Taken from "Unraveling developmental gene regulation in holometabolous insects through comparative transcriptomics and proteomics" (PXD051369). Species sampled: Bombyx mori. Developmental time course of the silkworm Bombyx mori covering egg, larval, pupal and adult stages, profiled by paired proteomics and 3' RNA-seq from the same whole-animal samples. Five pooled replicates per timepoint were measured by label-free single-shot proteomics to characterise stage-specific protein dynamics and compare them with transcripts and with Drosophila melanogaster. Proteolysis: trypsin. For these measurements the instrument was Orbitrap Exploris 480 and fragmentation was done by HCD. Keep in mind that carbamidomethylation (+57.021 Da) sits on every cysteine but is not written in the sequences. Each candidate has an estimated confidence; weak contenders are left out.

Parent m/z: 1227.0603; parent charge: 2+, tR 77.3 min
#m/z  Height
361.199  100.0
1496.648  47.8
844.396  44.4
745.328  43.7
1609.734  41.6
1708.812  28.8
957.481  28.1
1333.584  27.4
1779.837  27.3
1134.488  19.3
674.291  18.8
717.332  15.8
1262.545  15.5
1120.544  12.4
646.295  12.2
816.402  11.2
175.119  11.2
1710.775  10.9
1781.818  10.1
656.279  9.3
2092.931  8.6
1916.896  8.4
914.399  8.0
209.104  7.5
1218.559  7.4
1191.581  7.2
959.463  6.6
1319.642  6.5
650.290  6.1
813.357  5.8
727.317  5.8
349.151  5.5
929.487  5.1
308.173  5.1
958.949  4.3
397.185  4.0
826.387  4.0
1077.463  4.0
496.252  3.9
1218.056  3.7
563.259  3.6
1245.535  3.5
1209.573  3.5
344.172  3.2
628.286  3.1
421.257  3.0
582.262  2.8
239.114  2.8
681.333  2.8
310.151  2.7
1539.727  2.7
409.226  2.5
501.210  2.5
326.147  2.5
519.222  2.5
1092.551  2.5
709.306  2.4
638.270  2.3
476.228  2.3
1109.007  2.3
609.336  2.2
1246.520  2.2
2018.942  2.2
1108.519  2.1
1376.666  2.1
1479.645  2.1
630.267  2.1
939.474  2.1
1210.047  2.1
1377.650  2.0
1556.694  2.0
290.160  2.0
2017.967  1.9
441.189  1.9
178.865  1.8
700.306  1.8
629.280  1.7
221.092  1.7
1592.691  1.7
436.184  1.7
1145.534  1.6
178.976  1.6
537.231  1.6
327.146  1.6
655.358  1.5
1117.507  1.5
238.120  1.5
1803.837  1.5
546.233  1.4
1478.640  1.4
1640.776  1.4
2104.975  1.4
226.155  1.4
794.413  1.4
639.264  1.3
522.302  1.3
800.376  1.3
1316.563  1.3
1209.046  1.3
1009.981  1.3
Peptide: YGQSTHAVIYAQGYTYSSDWR - 99%
Calculated monoisotopic mass: 2452.1084 Da
Explained intensity: 87%
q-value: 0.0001
Measured neutral mass: 2452.106 Da
Identified fragments: y1 175.119 | HA internal 209.104 | b2 221.092 | TH internal 239.114 | HAV internal 308.173 | THA internal 310.151 | STH internal 326.147 | y2-NH3 344.172 | b3 349.151 | y2 361.199 | STHA internal 397.185 | HAVI internal 421.257 | b4 436.184 | y3 476.228 | b5-H2O 519.222 | b5 537.231 | y4-NH3 546.233 | y4 563.259 | a6 646.295 | y5 650.290 | b6-H2O 656.279 | b6 674.291 | a7 717.332 | b7-H2O 727.317 | b7 745.328 | y6 813.357 | a8 816.402 | b8-H2O 826.387 | b8 844.396 | y7 914.399 | a9 929.487 | b9-H2O 939.474 | b9 957.481 | y16++ 958.949 | y8 1077.463 | a10 1092.551 | b10 1120.544 | y9 1134.488 | y20++ 1145.534 | b11 1191.581 | prec-H2O++ 1218.056 | prec-NH3++ 1218.559 | y10 1262.545 | y11-NH3 1316.563 | b12 1319.642 | y11 1333.584 | b13 1376.666 | y12-H2O 1478.640 | y12-H2O M+1 1479.645 | y12 1496.648 | b14 1539.727 | y13-NH3 1592.691 | y13 1609.734 | b15 1640.776 | y14 1708.812 | y15 1779.837 | b16 1803.837 | y16 1916.896 | b19 2092.931 | y18 2104.975